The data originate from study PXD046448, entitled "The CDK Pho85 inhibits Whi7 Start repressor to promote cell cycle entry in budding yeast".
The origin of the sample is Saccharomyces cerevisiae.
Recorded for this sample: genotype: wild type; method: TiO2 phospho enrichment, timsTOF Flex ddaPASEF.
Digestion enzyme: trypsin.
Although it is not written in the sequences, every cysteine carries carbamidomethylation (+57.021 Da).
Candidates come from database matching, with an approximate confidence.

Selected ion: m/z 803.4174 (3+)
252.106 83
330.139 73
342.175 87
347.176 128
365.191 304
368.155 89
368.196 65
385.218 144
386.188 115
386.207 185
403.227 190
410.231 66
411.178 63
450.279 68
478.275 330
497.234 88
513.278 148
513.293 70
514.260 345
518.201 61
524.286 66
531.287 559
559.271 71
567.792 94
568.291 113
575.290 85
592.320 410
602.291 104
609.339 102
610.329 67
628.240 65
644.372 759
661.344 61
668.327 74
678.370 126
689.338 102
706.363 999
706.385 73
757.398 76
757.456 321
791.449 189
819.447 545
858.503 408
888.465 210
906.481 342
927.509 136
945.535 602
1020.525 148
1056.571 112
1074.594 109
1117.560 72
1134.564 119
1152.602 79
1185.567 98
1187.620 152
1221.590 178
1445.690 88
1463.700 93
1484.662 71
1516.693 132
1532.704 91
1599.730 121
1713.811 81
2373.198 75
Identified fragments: 403.227: y3 +QQK; 531.287: y4 +Q; 644.372: y5 +I; 757.456: y6 +I; 858.503: y7 +T; 945.535: y8 +S; 1187.620: y10 +NQ; 252.106: b2 +HN; 365.191: b3 +L; 478.275: b4 +I; 592.320: b5 +N; 706.363: b6 +N; 819.447: b7 +I; 410.231: b7(2+); 906.481: b8 +S; 1020.525: b9 +N; 1134.564: b10 +N; 567.792: b10(2+); 1221.590: b11 +S; 668.327: b12(2+) +N; 1463.700: b13 +Q; 385.218: y3-H2O; 386.207: y3-NH3; 513.278: y4-H2O; 514.260: y4-NH3; 927.509: y8-H2O; 1056.571: y9-NH3; 347.176: b3-H2O; 575.290: b5-NH3; 689.338: b6-NH3; 888.465: b8-H2O; 559.271: b10-NH3(2+); 602.291: b11-H2O(2+); 1445.690: b13-H2O; 1532.704: b14-H2O; 450.279: a4; 678.370: a6; 791.449: a7; 330.139: int SNQ; 342.175: int INN; 568.291: b10(2+)+i
Likeliest peptide: HNLINNISNNSNQSTIIQQQK (confidence 99%)
Modifications: none
Monoisotopic mass: 2407.2204 Da
Precursor mass error: +4.1 ppm
Bonds covered: 17 of 20
Protein match: Regulatory protein SWI4 (SWI4, P25302)
Taxon: Saccharomyces cerevisiae
Observed mass: 2407.230 Da
Order taken from the database: H1-N2, Q19-K21